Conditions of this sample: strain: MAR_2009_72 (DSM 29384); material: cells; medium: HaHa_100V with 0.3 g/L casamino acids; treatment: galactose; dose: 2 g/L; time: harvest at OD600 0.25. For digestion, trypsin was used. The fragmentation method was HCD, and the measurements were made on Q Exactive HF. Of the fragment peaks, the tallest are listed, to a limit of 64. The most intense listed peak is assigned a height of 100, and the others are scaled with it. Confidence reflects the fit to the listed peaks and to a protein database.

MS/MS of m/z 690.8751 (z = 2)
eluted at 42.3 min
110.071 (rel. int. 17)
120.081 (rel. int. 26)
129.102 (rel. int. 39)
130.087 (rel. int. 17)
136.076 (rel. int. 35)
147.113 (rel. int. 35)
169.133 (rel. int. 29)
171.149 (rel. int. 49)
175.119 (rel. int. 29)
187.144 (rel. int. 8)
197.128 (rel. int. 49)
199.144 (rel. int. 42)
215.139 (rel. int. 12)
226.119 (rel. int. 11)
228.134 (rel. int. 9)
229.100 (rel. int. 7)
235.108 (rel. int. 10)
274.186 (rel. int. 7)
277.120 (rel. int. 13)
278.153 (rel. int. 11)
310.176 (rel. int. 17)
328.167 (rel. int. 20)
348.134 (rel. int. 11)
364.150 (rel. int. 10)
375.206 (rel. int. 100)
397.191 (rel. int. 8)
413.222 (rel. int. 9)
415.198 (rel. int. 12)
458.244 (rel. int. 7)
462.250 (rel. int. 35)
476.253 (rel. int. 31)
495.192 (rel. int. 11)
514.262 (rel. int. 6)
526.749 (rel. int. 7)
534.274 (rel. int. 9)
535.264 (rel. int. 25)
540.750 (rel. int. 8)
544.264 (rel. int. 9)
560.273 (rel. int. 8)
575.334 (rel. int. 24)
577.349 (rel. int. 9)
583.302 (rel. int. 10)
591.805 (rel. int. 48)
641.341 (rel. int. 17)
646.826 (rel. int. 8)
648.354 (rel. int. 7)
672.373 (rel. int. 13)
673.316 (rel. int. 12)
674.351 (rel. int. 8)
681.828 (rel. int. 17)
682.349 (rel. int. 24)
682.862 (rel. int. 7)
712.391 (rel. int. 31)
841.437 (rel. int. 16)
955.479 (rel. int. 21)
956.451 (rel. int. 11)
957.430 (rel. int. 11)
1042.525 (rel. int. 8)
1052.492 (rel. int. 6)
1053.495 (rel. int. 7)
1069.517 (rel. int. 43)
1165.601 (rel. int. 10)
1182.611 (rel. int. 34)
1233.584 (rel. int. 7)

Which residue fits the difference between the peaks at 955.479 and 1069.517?
A residue mass of 114.043, that of asparagine (N), matches the observed gap of 114.038.

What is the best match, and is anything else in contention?
VVLNNEHLGMVR [0.99]

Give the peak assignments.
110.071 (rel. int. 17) immonium H
120.081 (rel. int. 26) unknown
129.102 (rel. int. 39) unknown
130.087 (rel. int. 17) unknown
136.076 (rel. int. 35) unknown
147.113 (rel. int. 35) unknown
169.133 (rel. int. 29) unknown
171.149 (rel. int. 49) a(2)
175.119 (rel. int. 29) y(1)
187.144 (rel. int. 8) unknown
197.128 (rel. int. 49) unknown
199.144 (rel. int. 42) b(2)
215.139 (rel. int. 12) unknown
226.119 (rel. int. 11) unknown
228.134 (rel. int. 9) LN internal
229.100 (rel. int. 7) unknown
235.108 (rel. int. 10) unknown
274.186 (rel. int. 7) y(2)
277.120 (rel. int. 13) unknown
278.153 (rel. int. 11) unknown
310.176 (rel. int. 17) unknown
328.167 (rel. int. 20) unknown
348.134 (rel. int. 11) unknown
364.150 (rel. int. 10) unknown
375.206 (rel. int. 100) unknown
397.191 (rel. int. 8) unknown
413.222 (rel. int. 9) unknown
415.198 (rel. int. 12) unknown
458.244 (rel. int. 7) unknown
462.250 (rel. int. 35) y(4)
476.253 (rel. int. 31) unknown
495.192 (rel. int. 11) NNEH internal
514.262 (rel. int. 6) unknown
526.749 (rel. int. 7) y(9)-NH3++
534.274 (rel. int. 9) unknown
535.264 (rel. int. 25) y(9)++
540.750 (rel. int. 8) unknown
544.264 (rel. int. 9) unknown
560.273 (rel. int. 8) unknown
575.334 (rel. int. 24) y(5)
577.349 (rel. int. 9) unknown
583.302 (rel. int. 10) unknown
591.805 (rel. int. 48) y(10)++
641.341 (rel. int. 17) y(11)++
646.826 (rel. int. 8) unknown
648.354 (rel. int. 7) unknown
672.373 (rel. int. 13) unknown
673.316 (rel. int. 12) unknown
674.351 (rel. int. 8) unknown
681.828 (rel. int. 17) unknown
682.349 (rel. int. 24) unknown
682.862 (rel. int. 7) unknown
712.391 (rel. int. 31) y(6)
841.437 (rel. int. 16) y(7)
955.479 (rel. int. 21) y(8)
956.451 (rel. int. 11) unknown
957.430 (rel. int. 11) unknown
1042.525 (rel. int. 8) unknown
1052.492 (rel. int. 6) y(9)-NH3
1053.495 (rel. int. 7) y(9)-NH3 isotope
1069.517 (rel. int. 43) y(9)
1165.601 (rel. int. 10) unknown
1182.611 (rel. int. 34) y(10)
1233.584 (rel. int. 7) unknown

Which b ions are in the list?
b2.